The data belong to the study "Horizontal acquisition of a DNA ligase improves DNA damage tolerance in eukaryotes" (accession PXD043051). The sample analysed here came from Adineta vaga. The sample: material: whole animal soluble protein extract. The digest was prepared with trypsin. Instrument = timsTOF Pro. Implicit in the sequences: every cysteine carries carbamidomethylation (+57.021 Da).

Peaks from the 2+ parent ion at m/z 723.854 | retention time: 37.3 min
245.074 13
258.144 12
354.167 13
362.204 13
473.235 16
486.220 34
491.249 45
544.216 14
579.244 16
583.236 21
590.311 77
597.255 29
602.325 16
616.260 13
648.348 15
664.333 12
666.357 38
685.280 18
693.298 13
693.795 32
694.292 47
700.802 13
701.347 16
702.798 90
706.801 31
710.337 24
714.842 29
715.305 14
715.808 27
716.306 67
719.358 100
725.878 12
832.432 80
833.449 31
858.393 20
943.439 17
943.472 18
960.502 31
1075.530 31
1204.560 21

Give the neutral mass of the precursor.
Neutral mass = 2 × (m/z − 1.00728) = 1445.693 Da.

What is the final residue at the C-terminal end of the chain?
Lysine, symbol K.

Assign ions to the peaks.
y3 +SQK	362.204
y4 +E	491.249
y5 +V	590.311
y6 +E	719.358
y7 +I	832.432
y8 +Q	960.502
y9 +D	1075.530
y10 +E	1204.560
y2-NH3	258.144
y4-H2O	473.235
y6-H2O	701.347
y8-NH3	943.472
b3-H2O	354.167
b5-H2O	597.255
b6-H2O	710.337
precursor-H2O²⁺	714.842
int LEDQ	486.220

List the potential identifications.
ELEDQIEVESQK
Reliability: 99%
Alternatives: nothing close

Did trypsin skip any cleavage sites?
The peptide contains none.

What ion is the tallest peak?
Ion: y6. m/z: 719.358. Corresponds to the last 6 residues (EVESQK), charge 1+.

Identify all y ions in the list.
y3, y4, y5, y6, y7, y8, y9 and y10.

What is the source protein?
Coiled-coil domain-containing protein 22 homolog (EDS130_LOCUS34238, A0A815DXV7, Adineta ricciae), residues 565 to 576; number of other genes with the same peptide: 5.